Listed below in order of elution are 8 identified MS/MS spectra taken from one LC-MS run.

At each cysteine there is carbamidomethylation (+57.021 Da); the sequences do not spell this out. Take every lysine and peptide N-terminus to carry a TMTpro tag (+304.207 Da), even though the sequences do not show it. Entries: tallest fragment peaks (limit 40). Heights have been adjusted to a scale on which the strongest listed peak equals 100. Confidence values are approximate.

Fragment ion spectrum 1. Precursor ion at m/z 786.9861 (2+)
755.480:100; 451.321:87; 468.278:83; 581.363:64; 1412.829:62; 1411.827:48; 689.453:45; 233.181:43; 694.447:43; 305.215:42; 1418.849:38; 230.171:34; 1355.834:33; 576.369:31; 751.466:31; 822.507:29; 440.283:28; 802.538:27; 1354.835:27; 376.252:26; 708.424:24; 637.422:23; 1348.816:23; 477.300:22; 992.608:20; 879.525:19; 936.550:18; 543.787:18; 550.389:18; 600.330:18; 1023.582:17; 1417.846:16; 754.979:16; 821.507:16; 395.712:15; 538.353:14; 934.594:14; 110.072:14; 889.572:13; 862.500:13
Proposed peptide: YLLQNSVK
Probability correct: 0.99
Other contenders: nothing close
Modified residues: only the fixed ones
Mass error: +2.8 ppm
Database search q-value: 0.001
Neutral mass: 1571.958 Da
Order not shown by the fragments: none
Peaks accounted for: 305.22 (intact tag), 440.28 (a1), 451.32 (y1), 468.28 (b1), 550.39 (y2), 581.36 (b2), 637.42 (y3), 694.45 (b3), 751.47 (y4), 822.51 (b4), 862.50 (y5-NH3), 879.53 (y5), 936.55 (b5), 992.61 (y6), 1023.58 (b6)

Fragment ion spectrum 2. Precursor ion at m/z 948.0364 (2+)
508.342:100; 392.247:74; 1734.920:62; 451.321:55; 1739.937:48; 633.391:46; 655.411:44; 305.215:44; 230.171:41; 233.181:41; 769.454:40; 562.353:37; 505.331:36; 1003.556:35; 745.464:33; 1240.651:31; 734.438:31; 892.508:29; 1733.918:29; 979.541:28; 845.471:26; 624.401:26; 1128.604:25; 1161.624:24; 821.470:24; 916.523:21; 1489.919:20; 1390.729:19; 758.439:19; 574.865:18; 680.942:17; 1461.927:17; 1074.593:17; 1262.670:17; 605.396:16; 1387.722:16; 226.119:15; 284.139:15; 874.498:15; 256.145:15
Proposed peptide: SLGATSASFNFGK
Probability correct: 0.90
Other contenders: nothing close
Modified residues: only the fixed ones
Mass error: +7.2 ppm
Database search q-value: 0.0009
Neutral mass: 1894.058 Da
Order not shown by the fragments: none
Peaks accounted for: 305.22 (intact tag), 392.25 (b1), 451.32 (y1), 505.33 (b2), 508.34 (y2), 562.35 (b3), 605.40 (a4), 633.39 (b4), 655.41 (y3), 734.44 (b5), 769.45 (y4), 821.47 (b6), 874.50 (b7-H2O), 892.51 (b7), 916.52 (y5), 979.54 (b8), 1003.56 (y6), 1074.59 (y7), 1161.62 (y8), 1240.65 (b10), 1262.67 (y9), 1387.72 (b11), 1390.73 (y11)

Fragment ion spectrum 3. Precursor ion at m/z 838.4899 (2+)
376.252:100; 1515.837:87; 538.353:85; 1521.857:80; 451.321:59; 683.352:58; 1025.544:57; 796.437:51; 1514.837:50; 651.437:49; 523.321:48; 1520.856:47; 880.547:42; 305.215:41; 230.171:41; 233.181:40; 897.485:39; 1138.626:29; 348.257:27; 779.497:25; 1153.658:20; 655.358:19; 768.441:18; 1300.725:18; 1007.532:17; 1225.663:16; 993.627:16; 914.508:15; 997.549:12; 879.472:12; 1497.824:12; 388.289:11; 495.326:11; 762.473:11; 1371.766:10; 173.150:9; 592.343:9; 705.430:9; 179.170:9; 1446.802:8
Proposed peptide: AFCLTQLSK
Probability correct: 0.99
Other contenders: nothing close
Modified residues: only the fixed ones
Mass error: +1.7 ppm
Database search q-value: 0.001
Neutral mass: 1674.965 Da
Order not shown by the fragments: none
Peaks accounted for: 305.22 (intact tag), 348.26 (a1), 376.25 (b1), 451.32 (y1), 495.33 (a2), 523.32 (b2), 538.35 (y2), 651.44 (y3), 655.36 (a3), 683.35 (b3), 762.47 (y4-NH3), 768.44 (a4), 779.50 (y4), 796.44 (b4), 879.47 (b5-H2O), 880.55 (y5), 897.49 (b5), 993.63 (y6), 997.55 (a6), 1007.53 (b6-H2O), 1025.54 (b6), 1138.63 (b7), 1153.66 (y7), 1225.66 (b8), 1300.73 (y8)

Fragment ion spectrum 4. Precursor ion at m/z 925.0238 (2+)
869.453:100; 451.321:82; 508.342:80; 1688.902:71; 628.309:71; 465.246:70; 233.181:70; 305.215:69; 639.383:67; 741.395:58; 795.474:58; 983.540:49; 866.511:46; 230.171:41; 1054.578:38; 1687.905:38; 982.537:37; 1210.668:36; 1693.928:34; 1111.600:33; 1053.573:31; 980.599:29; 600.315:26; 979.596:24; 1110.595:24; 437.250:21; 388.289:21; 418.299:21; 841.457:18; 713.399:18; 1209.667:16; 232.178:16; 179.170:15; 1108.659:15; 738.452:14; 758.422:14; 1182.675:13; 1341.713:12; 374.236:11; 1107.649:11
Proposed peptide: CYLQLAGVMGK via the M+1 peak
Probability correct: 0.99
Other contenders: nothing close
Modified residues: only the fixed ones
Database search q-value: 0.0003
Neutral mass: 1848.033 Da (M+1 peak)
Order not shown by the fragments: none
Peaks accounted for: 305.22 (intact tag), 437.25 (a1), 451.32 (y1), 465.25 (b1), 508.34 (y2), 600.32 (a2), 628.31 (b2), 639.38 (y3), 713.40 (a3), 738.45 (y4), 741.40 (b3), 795.47 (y5), 841.46 (a4), 866.51 (y6), 869.45 (b4), 979.60 (y7), 980.60 (y7 M+1), 982.54 (b5), 983.54 (b5 M+1), 1053.57 (b6), 1054.58 (b6 M+1), 1107.65 (y8), 1108.66 (y8 M+1), 1110.60 (b7), 1111.60 (b7 M+1), 1209.67 (b8), 1210.67 (b8 M+1)

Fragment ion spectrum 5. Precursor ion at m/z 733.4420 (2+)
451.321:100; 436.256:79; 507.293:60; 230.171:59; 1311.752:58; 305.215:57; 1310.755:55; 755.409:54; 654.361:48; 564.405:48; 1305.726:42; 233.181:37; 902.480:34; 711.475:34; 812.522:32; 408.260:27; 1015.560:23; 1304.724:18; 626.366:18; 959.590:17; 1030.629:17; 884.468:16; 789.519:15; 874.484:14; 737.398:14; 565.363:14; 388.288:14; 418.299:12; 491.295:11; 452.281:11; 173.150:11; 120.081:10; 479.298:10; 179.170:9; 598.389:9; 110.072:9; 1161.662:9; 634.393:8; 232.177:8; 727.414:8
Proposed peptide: MAFTFLK
Probability correct: 0.99
Other contenders: nothing close
Modified residues: only the fixed ones
Mass error: +2.4 ppm
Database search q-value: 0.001
Neutral mass: 1464.869 Da
Order not shown by the fragments: none
Peaks accounted for: 120.08 (imm. F), 305.22 (intact tag), 408.26 (a1), 436.26 (b1), 451.32 (y1), 479.30 (a2), 507.29 (b2), 564.41 (y2), 626.37 (a3), 654.36 (b3), 711.48 (y3), 727.41 (a4), 737.40 (b4-H2O), 755.41 (b4), 812.52 (y4), 874.48 (a5), 884.47 (b5-H2O), 902.48 (b5), 959.59 (y5), 1015.56 (b6), 1030.63 (y6)

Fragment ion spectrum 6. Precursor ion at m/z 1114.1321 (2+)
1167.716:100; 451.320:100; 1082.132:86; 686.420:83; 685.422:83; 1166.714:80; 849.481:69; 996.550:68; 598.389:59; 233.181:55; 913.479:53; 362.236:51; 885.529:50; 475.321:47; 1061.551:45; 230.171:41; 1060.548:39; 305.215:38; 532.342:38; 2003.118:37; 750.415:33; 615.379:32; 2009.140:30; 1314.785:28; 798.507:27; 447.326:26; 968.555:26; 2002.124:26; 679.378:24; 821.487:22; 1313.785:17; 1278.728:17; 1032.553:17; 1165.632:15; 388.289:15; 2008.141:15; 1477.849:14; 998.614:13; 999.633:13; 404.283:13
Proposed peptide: GLGM[Oxidation]AYFPAISLSFK via the M+1 peak
Probability correct: 0.99
Other contenders: nothing close
Modified residues: oxidation on M4
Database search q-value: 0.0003
Neutral mass: 2226.250 Da (M+1 peak)
Order not shown by the fragments: P8-A9, I10-S11
Peaks accounted for: 305.22 (intact tag), 362.24 (b1), 447.33 (a2), 451.32 (y1), 475.32 (b2), 532.34 (b3), 598.39 (y2), 615.38 (b4-CH4SO), 679.38 (b4), 685.42 (y3), 686.42 (b5-CH4SO), 750.42 (b5), 798.51 (y4), 849.48 (b6-CH4SO), 913.48 (b6), 996.55 (b7-CH4SO), 998.61 (y6), 1032.55 (a7), 1060.55 (b7), 1061.55 (b7 M+1), 1166.71 (y8), 1167.72 (y8 M+1), 1313.79 (y9), 1314.79 (y9 M+1), 1477.85 (b12-CH4SO)

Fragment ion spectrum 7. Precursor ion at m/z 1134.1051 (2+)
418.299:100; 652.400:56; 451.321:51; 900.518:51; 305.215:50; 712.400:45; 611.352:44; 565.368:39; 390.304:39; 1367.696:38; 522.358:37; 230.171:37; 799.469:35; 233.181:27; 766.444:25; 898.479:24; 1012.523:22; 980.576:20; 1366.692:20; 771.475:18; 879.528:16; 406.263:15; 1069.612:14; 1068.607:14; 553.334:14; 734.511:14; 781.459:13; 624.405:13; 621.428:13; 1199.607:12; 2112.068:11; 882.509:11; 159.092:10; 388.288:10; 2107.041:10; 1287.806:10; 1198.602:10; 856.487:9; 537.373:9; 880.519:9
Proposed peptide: LFSFTPAWNWTCK via the M+1 peak
Probability correct: 0.99
Other contenders: nothing close
Modified residues: only the fixed ones
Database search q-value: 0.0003
Neutral mass: 2266.196 Da (M+1 peak)
Order not shown by the fragments: P6-A7
Peaks accounted for: 159.09 (imm. W), 305.22 (intact tag), 390.30 (a1), 418.30 (b1), 451.32 (y1), 537.37 (a2), 565.37 (b2), 611.35 (y2), 624.41 (a3), 652.40 (b3), 712.40 (y3), 771.48 (a4), 781.46 (b4-H2O), 799.47 (b4), 882.51 (b5-H2O), 898.48 (y4), 900.52 (b5), 1012.52 (y5), 1068.61 (b7), 1069.61 (b7 M+1), 1198.60 (y6), 1199.61 (y6 M+1), 1366.69 (y8), 1367.70 (y8 M+1)

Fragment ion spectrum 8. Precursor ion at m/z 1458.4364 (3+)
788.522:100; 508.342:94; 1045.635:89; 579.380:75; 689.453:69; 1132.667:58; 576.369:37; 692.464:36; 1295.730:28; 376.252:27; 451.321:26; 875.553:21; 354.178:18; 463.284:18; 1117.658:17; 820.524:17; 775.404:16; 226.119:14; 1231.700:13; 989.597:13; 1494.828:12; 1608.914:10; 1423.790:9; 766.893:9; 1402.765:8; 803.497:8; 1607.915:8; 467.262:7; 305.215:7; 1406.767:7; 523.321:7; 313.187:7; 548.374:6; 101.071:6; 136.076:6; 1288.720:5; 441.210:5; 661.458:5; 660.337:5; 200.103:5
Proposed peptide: ASLLVSNQNGNM[Oxidation]YTSSVYGSLASVLAQYSPQQLAGK via the M+2 peak
Probability correct: 0.99
Other contenders: nothing close
Modified residues: oxidation on M12
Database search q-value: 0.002
Neutral mass: 4372.287 Da (M+2 peak)
Order not shown by the fragments: M12-V24, P30-Q31
Peaks accounted for: 101.07 (imm. Q), 136.08 (imm. Y), 200.10 (int(AQ)), 226.12 (int(PQ)), 305.22 (intact tag), 313.19 (int(LAQ)), 354.18 (int(PQQ)), 376.25 (b1), 441.21 (int(SPQQ)), 451.32 (y1), 463.28 (b2), 467.26 (int(PQQL)), 508.34 (y2), 523.32 (y7++), 548.37 (a3), 576.37 (b3), 579.38 (y3), 661.46 (a4), 689.45 (b4), 692.46 (y4), 788.52 (b5), 803.50 (y5-NH3), 820.52 (y5), 875.55 (b6), 989.60 (b7), 1045.64 (y7), 1117.66 (b8), 1132.67 (y8), 1231.70 (b9), 1288.72 (b10), 1295.73 (y9), 1402.77 (b11), 1406.77 (y10-NH3), 1423.79 (y10), 1494.83 (y11), 1607.92 (y12), 1608.91 (y12 M+1)

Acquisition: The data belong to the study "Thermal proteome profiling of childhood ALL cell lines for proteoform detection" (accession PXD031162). The specimen is from Homo sapiens. The sample: material: cells; health: childhood B cell precursor acute lymphoblastic leukemia; extract: soluble protein after heat treatment; fraction: 56. Digest: trypsin. Precursors were fragmented using HCD; instrument: Q Exactive HF.